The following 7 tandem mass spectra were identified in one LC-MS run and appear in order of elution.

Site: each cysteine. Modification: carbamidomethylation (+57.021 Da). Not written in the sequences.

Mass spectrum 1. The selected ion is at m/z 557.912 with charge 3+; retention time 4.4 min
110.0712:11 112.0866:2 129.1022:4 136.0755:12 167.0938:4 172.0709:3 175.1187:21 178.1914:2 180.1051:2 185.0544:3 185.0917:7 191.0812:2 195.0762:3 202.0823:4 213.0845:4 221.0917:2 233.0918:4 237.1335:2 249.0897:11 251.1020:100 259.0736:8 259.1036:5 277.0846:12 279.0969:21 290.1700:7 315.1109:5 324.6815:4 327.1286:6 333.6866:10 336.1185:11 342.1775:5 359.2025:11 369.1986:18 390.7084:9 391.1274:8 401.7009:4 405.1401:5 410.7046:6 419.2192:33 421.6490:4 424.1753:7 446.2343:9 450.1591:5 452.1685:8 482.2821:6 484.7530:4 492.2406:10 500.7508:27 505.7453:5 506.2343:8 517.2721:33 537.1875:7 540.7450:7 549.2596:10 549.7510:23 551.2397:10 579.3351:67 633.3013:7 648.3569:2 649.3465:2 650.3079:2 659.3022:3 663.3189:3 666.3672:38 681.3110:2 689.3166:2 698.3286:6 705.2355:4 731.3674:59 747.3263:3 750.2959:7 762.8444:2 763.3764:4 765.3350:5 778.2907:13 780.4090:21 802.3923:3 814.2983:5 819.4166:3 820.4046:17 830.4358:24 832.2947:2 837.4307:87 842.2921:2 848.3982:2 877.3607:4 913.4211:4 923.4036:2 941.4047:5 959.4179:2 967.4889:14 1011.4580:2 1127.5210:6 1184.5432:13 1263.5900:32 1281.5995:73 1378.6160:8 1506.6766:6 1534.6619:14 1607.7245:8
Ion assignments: [(175.1187, "y1 +R"), (359.2025, "y3 +PS"), (180.1051, "y3++"), (446.2343, "y4 +S"), (517.2721, "y5 +A"), (731.3674, "y7 +VD"), (830.4358, "y8 +V"), (967.4889, "y9 +H"), (1127.5210, "y10 +C"), (1184.5432, "y11 +G"), (1281.5995, "y12 +P"), (698.3286, "y13++ +N"), (762.8444, "y14++ +E"), (277.0846, "b2 +M[+15.9949]E"), (391.1274, "b3 +N"), (705.2355, "b6 +PGC"), (842.2921, "b7 +H"), (421.6490, "b7++"), (342.1775, "y3-NH3"), (1263.5900, "y12-H2O"), (1378.6160, "y13-NH3"), (689.3166, "y13-H2O++"), (1506.6766, "y14-H2O"), (213.0845, "b2-CH4SO"), (259.0736, "b2-H2O"), (327.1286, "b3-CH4SO"), (778.2907, "b7-CH4SO"), (877.3607, "b8-CH4SO"), (249.0897, "a2"), (814.2983, "a7"), (315.1109, "internal-PGC"), (452.1685, "internal-PGCH"), (551.2397, "internal-PGCHV"), (650.3079, "internal-PGCHVV"), (110.0712, "Imm-H"), (112.0866, "Imm-R-NH3")]
Proposed peptide: M[+15.9949]ENPGCHVVDASPSR - confident

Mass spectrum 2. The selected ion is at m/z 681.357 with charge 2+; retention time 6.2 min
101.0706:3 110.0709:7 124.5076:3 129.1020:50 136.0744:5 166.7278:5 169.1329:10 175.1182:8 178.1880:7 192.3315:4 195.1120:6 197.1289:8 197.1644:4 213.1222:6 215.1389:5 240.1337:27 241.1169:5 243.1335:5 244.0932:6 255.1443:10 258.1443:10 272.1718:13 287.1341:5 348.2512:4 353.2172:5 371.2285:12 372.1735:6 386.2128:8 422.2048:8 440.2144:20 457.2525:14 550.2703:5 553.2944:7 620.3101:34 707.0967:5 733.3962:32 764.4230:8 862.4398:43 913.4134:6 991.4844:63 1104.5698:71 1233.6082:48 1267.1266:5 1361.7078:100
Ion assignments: [(175.1182, "y1 +R"), (272.1718, "y2 +P"), (386.2128, "y3 +N"), (457.2525, "y4 +A"), (620.3101, "y5 +Y"), (733.3962, "y6 +L"), (862.4398, "y7 +E"), (991.4844, "y8 +E"), (1104.5698, "y9 +I"), (1233.6082, "y10 +E"), (258.1443, "b2 +KE"), (371.2285, "b3 +I"), (255.1443, "y2-NH3"), (240.1337, "b2-H2O"), (241.1169, "b2-NH3"), (353.2172, "b3-H2O"), (1361.7078, "precursor"), (215.1389, "internal-EI-CO"), (243.1335, "internal-EI"), (372.1735, "internal-EIE"), (136.0744, "Imm-Y")]
Proposed peptide: KEIEELYANPR - confident

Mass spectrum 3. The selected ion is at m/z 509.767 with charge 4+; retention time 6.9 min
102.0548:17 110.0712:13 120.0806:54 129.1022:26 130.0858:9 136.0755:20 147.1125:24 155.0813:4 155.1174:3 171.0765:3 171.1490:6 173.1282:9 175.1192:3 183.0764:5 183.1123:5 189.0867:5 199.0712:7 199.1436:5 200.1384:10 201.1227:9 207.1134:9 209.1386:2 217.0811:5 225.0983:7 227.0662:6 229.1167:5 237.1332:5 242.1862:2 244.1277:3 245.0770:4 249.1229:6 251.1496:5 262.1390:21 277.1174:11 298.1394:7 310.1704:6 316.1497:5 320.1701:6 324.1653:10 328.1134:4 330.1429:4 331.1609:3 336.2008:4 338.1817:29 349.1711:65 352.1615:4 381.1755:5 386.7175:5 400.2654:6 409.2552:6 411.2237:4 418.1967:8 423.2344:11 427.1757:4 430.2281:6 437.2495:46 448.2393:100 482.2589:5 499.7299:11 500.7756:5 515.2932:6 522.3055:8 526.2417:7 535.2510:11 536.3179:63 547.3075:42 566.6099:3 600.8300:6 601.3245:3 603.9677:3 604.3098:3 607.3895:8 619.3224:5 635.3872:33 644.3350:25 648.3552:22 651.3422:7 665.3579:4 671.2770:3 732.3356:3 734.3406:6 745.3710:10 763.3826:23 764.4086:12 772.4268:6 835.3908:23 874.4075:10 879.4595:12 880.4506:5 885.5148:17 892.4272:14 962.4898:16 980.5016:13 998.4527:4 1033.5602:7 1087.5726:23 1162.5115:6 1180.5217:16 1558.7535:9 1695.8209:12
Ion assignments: [(175.1192, "y1 +R"), (400.2654, "y3 +KP"), (515.2932, "y4 +D"), (644.3350, "y5 +E"), (772.4268, "y6 +K"), (386.7175, "y6++"), (885.5148, "y7 +L"), (500.7756, "y8++ +D"), (1087.5726, "y9 +S"), (600.8300, "y10++ +L"), (665.3579, "y11++ +E"), (1558.7535, "y13 +DN"), (1695.8209, "y14 +H"), (200.1384, "a2"), (102.0548, "Imm-E"), (110.0712, "Imm-H")]
Proposed peptide: NLLHDNELSDLKEDKPR - fairly confident

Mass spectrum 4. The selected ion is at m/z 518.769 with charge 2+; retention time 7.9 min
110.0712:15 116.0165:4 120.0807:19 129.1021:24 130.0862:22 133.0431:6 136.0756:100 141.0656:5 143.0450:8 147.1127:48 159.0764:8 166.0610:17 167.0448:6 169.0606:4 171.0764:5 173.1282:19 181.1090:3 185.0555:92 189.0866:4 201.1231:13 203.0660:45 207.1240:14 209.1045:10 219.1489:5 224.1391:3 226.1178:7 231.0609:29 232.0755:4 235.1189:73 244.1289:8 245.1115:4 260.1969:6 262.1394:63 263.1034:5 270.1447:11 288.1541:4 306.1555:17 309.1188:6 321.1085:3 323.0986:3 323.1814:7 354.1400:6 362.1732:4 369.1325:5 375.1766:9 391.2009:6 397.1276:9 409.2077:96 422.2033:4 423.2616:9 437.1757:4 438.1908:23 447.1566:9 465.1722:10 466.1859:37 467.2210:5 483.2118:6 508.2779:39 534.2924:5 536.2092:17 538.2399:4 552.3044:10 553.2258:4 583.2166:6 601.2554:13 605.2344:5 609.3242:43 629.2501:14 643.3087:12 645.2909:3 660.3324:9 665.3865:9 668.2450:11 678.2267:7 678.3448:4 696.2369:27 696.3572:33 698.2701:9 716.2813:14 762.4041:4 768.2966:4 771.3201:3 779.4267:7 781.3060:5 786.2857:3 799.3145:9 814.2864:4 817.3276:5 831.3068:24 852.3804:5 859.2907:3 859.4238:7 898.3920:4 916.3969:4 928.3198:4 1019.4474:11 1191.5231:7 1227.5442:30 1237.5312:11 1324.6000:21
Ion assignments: [(147.1127, "y1 +K"), (260.1969, "y2 +L"), (423.2616, "y3 +Y"), (552.3044, "y4 +E"), (665.3865, "y5 +L"), (779.4267, "y6 +N"), (129.1021, "y1-H2O"), (130.0862, "y1-NH3"), (534.2924, "y4-H2O"), (762.4041, "y6-NH3"), (169.0606, "b2-H2O"), (354.1400, "b4-H2O"), (467.2210, "b5-H2O"), (159.0764, "a2"), (136.0756, "Imm-Y")]
Proposed peptide: EGANLEYLK - confident

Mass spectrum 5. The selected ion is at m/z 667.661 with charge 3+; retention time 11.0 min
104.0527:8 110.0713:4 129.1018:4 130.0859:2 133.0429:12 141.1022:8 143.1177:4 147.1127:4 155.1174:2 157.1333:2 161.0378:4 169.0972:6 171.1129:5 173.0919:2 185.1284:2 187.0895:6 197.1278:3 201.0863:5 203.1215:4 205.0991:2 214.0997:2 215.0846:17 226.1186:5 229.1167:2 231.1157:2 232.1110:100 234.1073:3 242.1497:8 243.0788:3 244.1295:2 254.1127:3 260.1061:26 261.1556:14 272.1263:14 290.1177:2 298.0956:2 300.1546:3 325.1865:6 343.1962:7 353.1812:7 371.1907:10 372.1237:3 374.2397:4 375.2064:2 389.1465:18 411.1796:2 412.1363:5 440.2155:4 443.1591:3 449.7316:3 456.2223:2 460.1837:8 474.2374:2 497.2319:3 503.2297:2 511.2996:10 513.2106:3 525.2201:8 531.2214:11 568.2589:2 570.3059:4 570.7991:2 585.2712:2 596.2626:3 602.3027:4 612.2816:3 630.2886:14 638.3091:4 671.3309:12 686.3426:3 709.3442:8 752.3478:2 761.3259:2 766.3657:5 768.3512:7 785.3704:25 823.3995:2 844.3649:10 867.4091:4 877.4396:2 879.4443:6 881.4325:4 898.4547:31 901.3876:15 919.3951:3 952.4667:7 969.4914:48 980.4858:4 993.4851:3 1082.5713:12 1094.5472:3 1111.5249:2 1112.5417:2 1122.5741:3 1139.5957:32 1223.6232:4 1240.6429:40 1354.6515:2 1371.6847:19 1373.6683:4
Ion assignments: [(147.1127, "y1 +K"), (261.1556, "y2 +N"), (374.2397, "y3 +I"), (511.2996, "y4 +H"), (671.3309, "y5 +C"), (785.3704, "y6 +N"), (898.4547, "y7 +L"), (449.7316, "y7++"), (969.4914, "y8 +A"), (1082.5713, "y9 +L"), (1139.5957, "y10 +G"), (570.3059, "y10++"), (1240.6429, "y11 +T"), (1371.6847, "y12 +M"), (686.3426, "y12++"), (260.1061, "b2 +CV"), (389.1465, "b3 +E"), (460.1837, "b4 +A"), (531.2214, "b5 +A"), (630.2886, "b6 +V"), (761.3259, "b7 +M"), (919.3951, "b9 +TG"), (129.1018, "y1-H2O"), (130.0859, "y1-NH3"), (244.1295, "y2-NH3"), (768.3512, "y6-NH3"), (881.4325, "y7-NH3"), (952.4667, "y8-NH3"), (1122.5741, "y10-NH3"), (1223.6232, "y11-NH3"), (1354.6515, "y12-NH3"), (513.2106, "b5-H2O"), (612.2816, "b6-H2O"), (844.3649, "b8-H2O"), (901.3876, "b9-H2O"), (133.0429, "a1"), (232.1110, "a2"), (503.2297, "a5"), (143.1177, "internal-AV-CO"), (157.1333, "internal-LA-CO"), (171.1129, "internal-AV"), (173.0919, "internal-EA-CO"), (185.1284, "internal-LA"), (201.0863, "internal-EA"), (203.1215, "internal-VM-CO"), (229.1167, "internal-VE"), (231.1157, "internal-VM"), (242.1497, "internal-AAV"), (290.1177, "internal-MTG"), (298.0956, "internal-CH"), (300.1546, "internal-VEA"), (343.1962, "internal-TGLA"), (371.1907, "internal-VEAA"), (411.1796, "internal-CHI"), (412.1363, "internal-NCH"), (525.2201, "internal-LNCH"), (104.0527, "Imm-M"), (110.0713, "Imm-H")]
Proposed peptide: CVEAAVMTGLALNCHINK - confident

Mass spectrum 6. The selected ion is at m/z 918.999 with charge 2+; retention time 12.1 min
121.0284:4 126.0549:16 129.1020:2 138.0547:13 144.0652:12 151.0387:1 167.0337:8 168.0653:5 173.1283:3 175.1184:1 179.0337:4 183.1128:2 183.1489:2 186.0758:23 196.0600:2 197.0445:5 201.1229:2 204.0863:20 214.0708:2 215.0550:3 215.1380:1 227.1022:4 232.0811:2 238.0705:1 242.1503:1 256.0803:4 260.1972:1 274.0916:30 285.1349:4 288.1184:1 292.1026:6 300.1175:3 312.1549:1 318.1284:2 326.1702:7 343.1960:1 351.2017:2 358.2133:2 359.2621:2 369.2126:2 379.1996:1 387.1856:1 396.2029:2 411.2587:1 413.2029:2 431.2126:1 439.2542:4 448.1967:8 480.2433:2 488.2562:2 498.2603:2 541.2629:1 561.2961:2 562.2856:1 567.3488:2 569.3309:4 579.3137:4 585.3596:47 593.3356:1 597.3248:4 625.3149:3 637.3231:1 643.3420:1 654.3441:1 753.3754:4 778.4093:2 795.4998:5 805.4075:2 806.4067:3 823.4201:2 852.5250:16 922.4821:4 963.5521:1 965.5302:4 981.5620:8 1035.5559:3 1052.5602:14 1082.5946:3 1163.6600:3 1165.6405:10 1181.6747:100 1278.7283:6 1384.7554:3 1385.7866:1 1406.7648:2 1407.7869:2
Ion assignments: [(175.1184, "y1 +R"), (488.2562, "y5"), (625.3149, "y6 +H"), (753.3754, "y7 +Q"), (965.5302, "y9 +LV"), (1052.5602, "y10 +S"), (1165.6405, "y11 +L"), (1278.7283, "y12 +L"), (318.1284, "b3 +EST"), (431.2126, "b4 +L"), (1406.7648, "b13"), (300.1175, "b3-H2O"), (413.2029, "b4-H2O"), (541.2629, "b5-H2O"), (654.3441, "b6-H2O")]
Proposed peptide: ESTLQLLSLVQHGQGAR - fairly confident

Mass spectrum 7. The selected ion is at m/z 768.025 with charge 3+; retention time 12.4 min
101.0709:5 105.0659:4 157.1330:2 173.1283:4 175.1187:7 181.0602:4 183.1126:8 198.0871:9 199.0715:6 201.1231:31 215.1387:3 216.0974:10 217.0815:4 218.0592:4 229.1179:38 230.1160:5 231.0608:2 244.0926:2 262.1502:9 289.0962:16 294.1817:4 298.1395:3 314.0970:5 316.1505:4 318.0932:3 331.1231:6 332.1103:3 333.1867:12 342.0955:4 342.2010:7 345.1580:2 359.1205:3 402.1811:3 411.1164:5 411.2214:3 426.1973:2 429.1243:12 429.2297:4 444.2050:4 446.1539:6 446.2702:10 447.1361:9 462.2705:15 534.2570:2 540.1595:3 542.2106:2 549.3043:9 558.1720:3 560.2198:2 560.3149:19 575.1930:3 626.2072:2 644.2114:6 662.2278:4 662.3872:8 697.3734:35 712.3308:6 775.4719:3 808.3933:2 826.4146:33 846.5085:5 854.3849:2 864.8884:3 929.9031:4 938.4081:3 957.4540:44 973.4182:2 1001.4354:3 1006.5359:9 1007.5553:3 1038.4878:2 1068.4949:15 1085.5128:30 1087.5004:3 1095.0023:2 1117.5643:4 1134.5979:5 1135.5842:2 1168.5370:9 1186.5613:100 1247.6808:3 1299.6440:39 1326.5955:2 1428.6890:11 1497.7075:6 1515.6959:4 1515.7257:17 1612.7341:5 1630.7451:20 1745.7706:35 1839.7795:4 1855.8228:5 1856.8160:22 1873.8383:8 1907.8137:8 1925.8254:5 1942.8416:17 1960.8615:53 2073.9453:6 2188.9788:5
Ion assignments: [(175.1187, "y1 +R"), (262.1502, "y2 +S"), (333.1867, "y3 +A"), (446.2702, "y4 +L"), (560.3149, "y5 +N"), (697.3734, "y6 +H"), (826.4146, "y7 +E"), (957.4540, "y8 +M"), (1085.5128, "y9 +Q"), (1186.5613, "y10 +T"), (1299.6440, "y11 +I"), (1428.6890, "y12 +E"), (1515.7257, "y13 +S"), (1630.7451, "y14 +D"), (1745.7706, "y15 +D"), (1873.8383, "y16 +Q"), (1960.8615, "y17 +S"), (2073.9453, "y18 +I"), (2188.9788, "y19 +D"), (229.1179, "b2 +LD"), (342.2010, "b3 +I"), (429.2297, "b4 +S"), (1068.4949, "y9-NH3"), (534.2570, "y9-H2O++"), (1497.7075, "y13-H2O"), (1612.7341, "y14-H2O"), (1855.8228, "y16-H2O"), (1942.8416, "y17-H2O"), (411.2214, "b4-H2O"), (1839.7795, "b16-NH3"), (201.1231, "a2"), (198.0871, "internal-SQ-H2O"), (199.0715, "internal-SE-H2O"), (215.1387, "internal-IT"), (216.0974, "internal-SQ"), (217.0815, "internal-SE"), (231.0608, "internal-DD"), (244.0926, "internal-QD"), (298.1395, "internal-DIS-H2O"), (314.0970, "internal-DSE-H2O"), (316.1505, "internal-DIS"), (318.0932, "internal-DDS"), (331.1231, "internal-SQD"), (332.1103, "internal-DSE"), (359.1205, "internal-QDD"), (444.2050, "internal-DISQ"), (446.1539, "internal-SQDD"), (447.1361, "internal-DDSE"), (101.0709, "Imm-Q")]
Proposed peptide: LDISQDDSEITQMEHNLASR - confident

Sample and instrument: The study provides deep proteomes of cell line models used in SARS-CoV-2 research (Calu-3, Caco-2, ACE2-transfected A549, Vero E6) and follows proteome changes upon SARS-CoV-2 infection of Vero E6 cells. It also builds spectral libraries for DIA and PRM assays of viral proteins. Sample details: material: cells. Protease for the digest: trypsin. MS/MS acquired on Orbitrap Fusion Lumos.